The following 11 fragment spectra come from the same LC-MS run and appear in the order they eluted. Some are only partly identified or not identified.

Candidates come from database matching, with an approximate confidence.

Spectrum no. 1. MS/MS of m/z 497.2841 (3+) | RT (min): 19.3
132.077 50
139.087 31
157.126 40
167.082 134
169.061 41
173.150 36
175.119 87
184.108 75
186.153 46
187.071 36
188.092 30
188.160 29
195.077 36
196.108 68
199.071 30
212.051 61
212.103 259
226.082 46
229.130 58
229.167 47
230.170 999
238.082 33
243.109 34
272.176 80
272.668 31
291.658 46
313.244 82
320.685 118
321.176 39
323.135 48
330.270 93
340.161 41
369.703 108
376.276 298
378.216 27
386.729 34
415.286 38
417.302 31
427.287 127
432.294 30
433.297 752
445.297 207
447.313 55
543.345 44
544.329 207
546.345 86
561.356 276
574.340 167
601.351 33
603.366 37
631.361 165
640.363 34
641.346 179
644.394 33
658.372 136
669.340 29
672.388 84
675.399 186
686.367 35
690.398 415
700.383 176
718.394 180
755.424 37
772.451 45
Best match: K[TMT6plex]SEGSPNQGK[TMT6plex], probability 0.90 / [TMT6plex]-KSEGSPNQGK[TMT6plex], probability 0.10
Monoisotopic mass: 1488.8302 Da
Protein's organism: Mus musculus
Precursor neutral mass: 1488.830 Da
Peaks accounted for under the best match: 376.276 [y1] | 433.297 [y2] | 561.356 [y3] | 675.399 [y4] | 772.451 [y5] | 386.729 [y5(2+)] | 445.297 [b2] | 574.340 [b3] | 631.361 [b4] | 718.394 [b5] | 415.286 [y2-H2O] | 543.345 [y3-H2O] | 544.329 [y3-NH3] | 272.668 [y3-NH3(2+)] | 658.372 [y4-NH3] | 755.424 [y5-NH3] | 378.216 [y5-NH3(2+)] | 427.287 [b2-H2O] | 700.383 [b5-H2O] | 330.270 [a1] | 417.302 [a2] | 546.345 [a3] | 603.366 [a4] | 690.398 [a5] | 169.061 [internal EG-H2O] | 184.108 [internal PN-CO] | 187.071 [internal EG] | 212.103 [internal PN] | 243.109 [internal NQ] | 340.161 [internal PNQ] | 230.170 [whole tag]

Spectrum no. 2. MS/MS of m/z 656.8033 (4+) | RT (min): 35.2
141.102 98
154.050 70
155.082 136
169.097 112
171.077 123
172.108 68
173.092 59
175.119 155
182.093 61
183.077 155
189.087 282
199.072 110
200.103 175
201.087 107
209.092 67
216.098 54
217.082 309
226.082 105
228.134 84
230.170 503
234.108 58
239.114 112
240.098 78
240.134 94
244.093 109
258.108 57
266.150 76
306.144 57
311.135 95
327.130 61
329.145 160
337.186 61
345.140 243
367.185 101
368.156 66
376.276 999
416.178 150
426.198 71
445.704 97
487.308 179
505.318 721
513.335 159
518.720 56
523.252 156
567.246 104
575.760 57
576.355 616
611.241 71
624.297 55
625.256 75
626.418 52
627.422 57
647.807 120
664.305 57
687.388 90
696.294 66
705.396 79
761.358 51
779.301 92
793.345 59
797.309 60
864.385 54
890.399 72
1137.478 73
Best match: SEQAEPPAAADTHEAGDQNEAEK[TMT6plex], probability 0.90
Monoisotopic mass: 2623.1837 Da
Precursor neutral mass: 2623.184 Da
Peaks accounted for: 376.276 [y1] | 505.318 [y2] | 576.355 [y3] | 705.396 [y4] | 217.082 [b2] | 345.140 [b3] | 416.178 [b4] | 487.308 [y2-H2O] | 687.388 [y4-H2O] | 523.252 [y7-NH3(2+)] | 199.072 [b2-H2O] | 327.130 [b3-H2O] | 189.087 [a2] | 141.102 [internal PA-CO] | 169.097 [internal PA] | 172.108 [internal QA-CO] | 173.092 [internal AE-CO] | 183.077 [internal AE-H2O] | 200.103 [internal QA] | 201.087 [internal AE] | 216.098 [internal DQ-CO] | 239.114 [internal TH] | 240.098 [internal EQ-H2O] | 240.134 [internal PAA] | 244.093 [internal DQ] | 258.108 [internal EQ] | 266.150 [internal PPA] | 311.135 [internal EQA-H2O] | 329.145 [internal EQA] | 337.186 [internal PPAA] | 368.156 [internal THE] | 426.198 [internal QAEP] | 230.170 [whole tag]

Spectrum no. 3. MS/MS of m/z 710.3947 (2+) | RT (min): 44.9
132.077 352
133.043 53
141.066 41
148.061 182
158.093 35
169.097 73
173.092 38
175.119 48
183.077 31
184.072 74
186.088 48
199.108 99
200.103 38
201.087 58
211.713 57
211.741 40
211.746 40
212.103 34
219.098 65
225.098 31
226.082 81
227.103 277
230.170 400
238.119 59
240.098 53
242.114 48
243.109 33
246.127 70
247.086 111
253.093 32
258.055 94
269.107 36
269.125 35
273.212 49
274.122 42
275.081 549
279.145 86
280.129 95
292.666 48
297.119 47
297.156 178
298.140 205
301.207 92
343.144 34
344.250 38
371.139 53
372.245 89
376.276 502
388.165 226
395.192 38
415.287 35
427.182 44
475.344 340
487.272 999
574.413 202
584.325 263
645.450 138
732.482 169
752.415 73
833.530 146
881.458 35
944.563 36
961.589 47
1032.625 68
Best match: NC[Carbamidomethyl]IAQTSAVVK[TMT6plex], probability 0.99
Monoisotopic mass: 1418.7754 Da
Protein's organism: Mus musculus
Precursor neutral mass: 1418.775 Da
Peaks accounted for: 376.276 [y1] | 475.344 [y2] | 574.413 [y3] | 645.450 [y4] | 732.482 [y5] | 833.530 [y6] | 961.589 [y7] | 1032.625 [y8] | 275.081 [b2] | 388.165 [b3] | 944.563 [y7-NH3] | 258.055 [b2-NH3] | 371.139 [b3-NH3] | 247.086 [a2] | 133.043 [Imm-C(cam)] | 230.170 [whole tag]

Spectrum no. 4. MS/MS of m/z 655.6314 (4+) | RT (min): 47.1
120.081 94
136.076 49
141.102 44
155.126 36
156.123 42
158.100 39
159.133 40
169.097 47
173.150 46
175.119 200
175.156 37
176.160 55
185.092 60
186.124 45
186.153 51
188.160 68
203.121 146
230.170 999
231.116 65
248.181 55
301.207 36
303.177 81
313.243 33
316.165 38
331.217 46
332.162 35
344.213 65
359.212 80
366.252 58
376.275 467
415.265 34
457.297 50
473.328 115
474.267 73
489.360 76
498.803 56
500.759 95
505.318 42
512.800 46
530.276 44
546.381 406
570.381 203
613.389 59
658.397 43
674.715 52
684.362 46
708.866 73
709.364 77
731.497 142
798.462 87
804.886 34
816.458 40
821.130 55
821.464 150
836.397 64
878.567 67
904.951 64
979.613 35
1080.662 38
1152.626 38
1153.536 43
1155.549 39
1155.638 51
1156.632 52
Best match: [TMT6plex]-EGNHK[TMT6plex]PGTDYLK[TMT6plex]PPK[TMT6plex] plus a sodium ion in place of a proton (+21.982 Da), site not determined, probability 0.90
Protein's organism: Mus musculus
Precursor neutral mass: 2618.496 Da
Peaks accounted for: 376.275 [y1] | 473.328 [y2] | 570.381 [y3] | 798.462 [y10(2+)] | 359.212 [b1] | 530.276 [b3] | 512.800 [b5(2+)] | 708.866 [b9(2+)] | 331.217 [a1] | 613.389 [internal K[TMT6plex]PGT] | 136.076 [Imm-Y] | 230.170 [whole tag] | 709.364 [b9(2+)+i]

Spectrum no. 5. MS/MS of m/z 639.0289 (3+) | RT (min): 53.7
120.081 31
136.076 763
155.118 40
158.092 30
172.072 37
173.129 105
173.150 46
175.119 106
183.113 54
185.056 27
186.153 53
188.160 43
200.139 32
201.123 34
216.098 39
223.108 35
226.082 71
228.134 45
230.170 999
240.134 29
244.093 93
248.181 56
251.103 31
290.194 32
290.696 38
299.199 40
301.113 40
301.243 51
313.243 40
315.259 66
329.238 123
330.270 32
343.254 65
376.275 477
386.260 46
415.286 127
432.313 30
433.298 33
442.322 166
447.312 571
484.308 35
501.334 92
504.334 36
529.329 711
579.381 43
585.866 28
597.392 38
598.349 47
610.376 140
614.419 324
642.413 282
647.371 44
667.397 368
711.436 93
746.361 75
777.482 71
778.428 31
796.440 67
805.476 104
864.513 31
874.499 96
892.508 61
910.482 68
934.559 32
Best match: K[TMT6plex]GNIYSLNEGYAK[TMT6plex], probability 0.98
Monoisotopic mass: 1914.0617 Da
Precursor neutral mass: 1914.065 Da
Peaks accounted for: 376.275 [y1] | 447.312 [y2] | 610.376 [y3] | 667.397 [y4] | 796.440 [y5] | 910.482 [y6] | 415.286 [b2] | 529.329 [b3] | 642.413 [b4] | 805.476 [b5] | 892.508 [b6] | 778.428 [y5-H2O] | 874.499 [b6-H2O] | 330.270 [a1] | 501.334 [a3] | 614.419 [a4] | 777.482 [a5] | 864.513 [a6] | 172.072 [internal GN] | 173.129 [internal SL-CO] | 183.113 [internal SL-H2O] | 200.139 [internal NI-CO] | 201.123 [internal SL] | 216.098 [internal NE-CO] | 223.108 [internal YS-CO] | 226.082 [internal NE-H2O] | 228.134 [internal NI] | 244.093 [internal NE] | 251.103 [internal YS] | 301.113 [internal NEG] | 136.076 [Imm-Y] | 230.170 [whole tag]

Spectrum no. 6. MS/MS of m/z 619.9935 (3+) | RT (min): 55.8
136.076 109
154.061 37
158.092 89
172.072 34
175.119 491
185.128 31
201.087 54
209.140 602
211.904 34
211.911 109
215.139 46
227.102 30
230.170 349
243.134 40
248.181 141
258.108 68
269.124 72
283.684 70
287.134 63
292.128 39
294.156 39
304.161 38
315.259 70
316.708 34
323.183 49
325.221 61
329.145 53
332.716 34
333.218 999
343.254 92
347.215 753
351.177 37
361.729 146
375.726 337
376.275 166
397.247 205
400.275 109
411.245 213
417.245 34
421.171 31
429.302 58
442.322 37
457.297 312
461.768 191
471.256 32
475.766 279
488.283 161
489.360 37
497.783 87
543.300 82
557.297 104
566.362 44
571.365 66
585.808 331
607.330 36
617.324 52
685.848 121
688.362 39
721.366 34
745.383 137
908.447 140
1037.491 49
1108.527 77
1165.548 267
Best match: [TMT6plex]-IGGHRAEYGAEALER, probability 0.75
Precursor neutral mass: 1856.959 Da
Peaks accounted for: 175.119 [y1] | 304.161 [y2] | 417.245 [y3] | 488.283 [y4] | 617.324 [y5] | 688.362 [y6] | 745.383 [y7] | 908.447 [y8] | 1037.491 [y9] | 1108.527 [y10] | 343.254 [b1] | 400.275 [b2] | 457.297 [b3] | 557.297 [b8(2+)] | 585.808 [b9(2+)] | 685.848 [b11(2+)] | 721.366 [b12(2+)] | 158.092 [y1-NH3] | 287.134 [y2-NH3] | 471.256 [y4-NH3] | 315.259 [a1] | 429.302 [a3] | 185.128 [internal AL] | 201.087 [internal AE] | 215.139 [internal LE-CO] | 243.134 [internal LE] | 258.108 [internal GAE] | 292.128 [internal YGA] | 329.145 [internal GAEA] | 421.171 [internal AEYG] | 136.076 [Imm-Y] | 230.170 [whole tag]

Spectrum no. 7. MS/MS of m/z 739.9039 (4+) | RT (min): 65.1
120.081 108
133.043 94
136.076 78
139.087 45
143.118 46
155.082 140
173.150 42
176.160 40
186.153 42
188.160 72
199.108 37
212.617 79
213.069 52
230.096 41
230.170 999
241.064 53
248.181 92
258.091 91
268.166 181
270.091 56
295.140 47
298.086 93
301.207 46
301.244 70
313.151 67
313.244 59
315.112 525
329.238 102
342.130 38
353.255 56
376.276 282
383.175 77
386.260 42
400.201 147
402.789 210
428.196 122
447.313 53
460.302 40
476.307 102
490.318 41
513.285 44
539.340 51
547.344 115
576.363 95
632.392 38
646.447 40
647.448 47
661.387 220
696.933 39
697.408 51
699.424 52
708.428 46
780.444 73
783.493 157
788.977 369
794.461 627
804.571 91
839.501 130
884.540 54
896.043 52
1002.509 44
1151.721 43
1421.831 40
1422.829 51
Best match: [TMT6plex]-VFANPEDC[Carbamidomethyl]AGFGK[TMT6plex]GEN[Deamidated]AK[TMT6plex]K[TMT6plex], probability 0.90
Monoisotopic mass: 2955.5936 Da
Protein's organism: Mus musculus
Precursor neutral mass: 2955.586 Da
Peaks accounted for: 376.276 [y1] | 804.571 [y3] | 402.789 [y3(2+)] | 460.302 [y4(2+)] | 329.238 [b1] | 476.307 [b2] | 547.344 [b3] | 661.387 [b4] | 1002.509 [b7] | 301.244 [a1] | 120.081 [Imm-F] | 133.043 [Imm-C(cam)] | 230.170 [whole tag]

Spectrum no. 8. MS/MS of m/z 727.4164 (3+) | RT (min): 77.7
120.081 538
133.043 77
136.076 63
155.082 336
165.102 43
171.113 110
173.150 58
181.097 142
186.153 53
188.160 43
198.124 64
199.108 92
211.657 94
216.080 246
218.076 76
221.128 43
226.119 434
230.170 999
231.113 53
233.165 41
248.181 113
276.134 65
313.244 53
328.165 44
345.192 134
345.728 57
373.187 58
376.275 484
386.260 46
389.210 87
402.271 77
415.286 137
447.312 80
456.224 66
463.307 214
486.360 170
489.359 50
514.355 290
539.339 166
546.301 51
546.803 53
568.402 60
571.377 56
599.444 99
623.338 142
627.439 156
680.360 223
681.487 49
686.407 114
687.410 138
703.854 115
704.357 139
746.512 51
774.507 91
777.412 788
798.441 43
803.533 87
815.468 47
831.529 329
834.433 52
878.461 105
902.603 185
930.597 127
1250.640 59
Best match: K[TMT6plex]GVLFGVPGAFTPGC[Carbamidomethyl]SK[TMT6plex], probability 0.98
Monoisotopic mass: 2179.2229 Da
Protein's organism: Mus musculus
Precursor neutral mass: 2179.227 Da
Peaks accounted for: 376.275 [y1] | 463.307 [y2] | 623.338 [y3] | 680.360 [y4] | 777.412 [y5] | 389.210 [y5(2+)] | 878.461 [y6] | 1250.640 [y10] | 415.286 [b2] | 514.355 [b3] | 627.439 [b4] | 774.507 [b5] | 831.529 [b6] | 930.597 [b7] | 486.360 [a3] | 599.444 [a4] | 746.512 [a5] | 803.533 [a6] | 902.603 [a7] | 155.082 [internal PG] | 171.113 [internal TP-CO] | 181.097 [internal TP-H2O] | 199.108 [internal TP] | 226.119 [internal PGA] | 276.134 [internal GAF] | 373.187 [internal PGAF] | 120.081 [Imm-F] | 133.043 [Imm-C(cam)] | 230.170 [whole tag]

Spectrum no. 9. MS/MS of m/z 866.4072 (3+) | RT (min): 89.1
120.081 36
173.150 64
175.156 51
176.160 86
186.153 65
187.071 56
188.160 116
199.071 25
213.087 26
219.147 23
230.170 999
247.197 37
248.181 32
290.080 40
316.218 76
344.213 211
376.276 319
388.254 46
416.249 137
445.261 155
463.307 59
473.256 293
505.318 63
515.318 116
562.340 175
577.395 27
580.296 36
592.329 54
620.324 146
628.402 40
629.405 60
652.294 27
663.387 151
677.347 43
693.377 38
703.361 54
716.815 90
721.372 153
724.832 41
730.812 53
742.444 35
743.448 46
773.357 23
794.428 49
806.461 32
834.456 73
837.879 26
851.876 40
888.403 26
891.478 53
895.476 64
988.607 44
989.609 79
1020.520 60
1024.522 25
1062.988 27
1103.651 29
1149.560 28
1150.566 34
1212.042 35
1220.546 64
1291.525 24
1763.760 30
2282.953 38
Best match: [TMT6plex]-NEFTLGEEC[Carbamidomethyl]ELETMTGEK[TMT6plex] + a sodium ion in place of a proton (+21.982 Da) (site open), probability 0.90
Protein's organism: Mus musculus
Precursor neutral mass: 2596.200 Da
Peaks accounted for: 376.276 [y1] | 505.318 [y2] | 562.340 [y3] | 663.387 [y4] | 794.428 [y5] | 895.476 [y6] | 1024.522 [y7] | 724.832 [y10(2+)] | 1763.760 [y13] | 1062.988 [y16(2+)] | 344.213 [b1] | 473.256 [b2] | 620.324 [b3] | 721.372 [b4] | 834.456 [b5] | 891.478 [b6] | 1020.520 [b7] | 1149.560 [b8] | 703.361 [b4-H2O] | 316.218 [a1] | 445.261 [a2] | 592.329 [a3] | 693.377 [a4] | 806.461 [a5] | 187.071 [internal GE] | 290.080 [internal EC[Carbamidomethyl]] | 120.081 [Imm-F] | 230.170 [whole tag] | 1150.566 [b8+i]

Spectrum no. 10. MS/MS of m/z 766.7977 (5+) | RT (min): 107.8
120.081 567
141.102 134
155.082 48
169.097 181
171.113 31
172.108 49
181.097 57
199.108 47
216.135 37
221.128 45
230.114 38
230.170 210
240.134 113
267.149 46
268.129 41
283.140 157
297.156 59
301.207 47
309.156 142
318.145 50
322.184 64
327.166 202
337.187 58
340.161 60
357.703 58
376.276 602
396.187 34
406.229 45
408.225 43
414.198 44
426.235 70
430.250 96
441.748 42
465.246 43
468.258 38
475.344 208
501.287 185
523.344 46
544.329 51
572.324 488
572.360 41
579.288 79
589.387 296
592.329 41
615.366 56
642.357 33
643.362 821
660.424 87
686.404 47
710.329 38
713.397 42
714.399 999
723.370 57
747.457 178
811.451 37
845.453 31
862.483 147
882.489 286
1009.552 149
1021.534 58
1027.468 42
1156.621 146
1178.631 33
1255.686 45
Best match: no peptide assigned
Precursor neutral mass: 3828.952 Da

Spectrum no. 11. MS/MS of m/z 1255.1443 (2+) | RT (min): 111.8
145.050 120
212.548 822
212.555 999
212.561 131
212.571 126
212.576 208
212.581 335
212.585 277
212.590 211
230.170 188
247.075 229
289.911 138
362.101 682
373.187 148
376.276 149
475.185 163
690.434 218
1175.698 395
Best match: DMDLIDVNEAFAPQFLSVQK[TMT6plex], probability 0.90
Monoisotopic mass: 2508.2773 Da
Protein's organism: Mus musculus
Precursor neutral mass: 2508.274 Da
Peaks accounted for: 376.276 [y1] | 690.434 [y4] | 1175.698 [y8] | 247.075 [b2] | 362.101 [b3] | 475.185 [b4] | 373.187 [internal PQF] | 230.170 [whole tag]

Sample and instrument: The material is from Mus musculus. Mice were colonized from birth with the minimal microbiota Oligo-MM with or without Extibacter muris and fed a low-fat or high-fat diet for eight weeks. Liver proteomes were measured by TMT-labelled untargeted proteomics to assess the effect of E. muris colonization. Sample conditions: material: liver. The protease used was trypsin. Acquisition was done on Q Exactive HF.